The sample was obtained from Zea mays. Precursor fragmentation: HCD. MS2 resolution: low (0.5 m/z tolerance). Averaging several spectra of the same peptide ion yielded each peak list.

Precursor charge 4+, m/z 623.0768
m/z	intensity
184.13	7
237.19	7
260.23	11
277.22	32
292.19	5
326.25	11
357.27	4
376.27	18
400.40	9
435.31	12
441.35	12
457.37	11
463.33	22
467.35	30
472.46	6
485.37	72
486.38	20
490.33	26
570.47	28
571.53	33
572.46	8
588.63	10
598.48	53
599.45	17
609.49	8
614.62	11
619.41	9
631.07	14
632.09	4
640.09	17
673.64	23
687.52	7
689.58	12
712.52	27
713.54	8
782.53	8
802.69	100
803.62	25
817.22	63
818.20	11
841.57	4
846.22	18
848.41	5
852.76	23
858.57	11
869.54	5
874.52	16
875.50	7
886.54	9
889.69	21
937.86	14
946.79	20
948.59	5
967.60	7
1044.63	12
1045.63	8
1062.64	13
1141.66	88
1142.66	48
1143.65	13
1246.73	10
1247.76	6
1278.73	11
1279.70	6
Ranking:
* RGGLTINSSPEVHPGLGAQQSIDR, 0.99
Elemental formula: C104H173N35O36 | Calculated mass: 2488.2782 Da | Intensity explained: 64% | Bonds covered: 11 of 23
Peaks accounted for:
400.40	b8++
457.37	a5+
467.35	b5-H2O+
472.46	y4-H2O+
485.37	b5+
486.38	b5+ isotope
490.33	y4+
570.47	a6+
571.53	y11++
598.48	b6+
599.45	b6+ isotope
640.09	y12++
689.58	y13++
712.52	b7+
713.54	b7+ isotope
782.53	b8-NH3+
802.69	y15++
846.22	y16++
858.57	a9+
869.54	b9-NH3+
874.52	y8+
875.50	y8+ isotope
886.54	b9+
889.69	y17++
946.79	y18++
1044.63	y10+
1045.63	y10+ isotope
1141.66	y11+
1142.66	y11+ isotope
1278.73	y12+
1279.70	y12+ isotope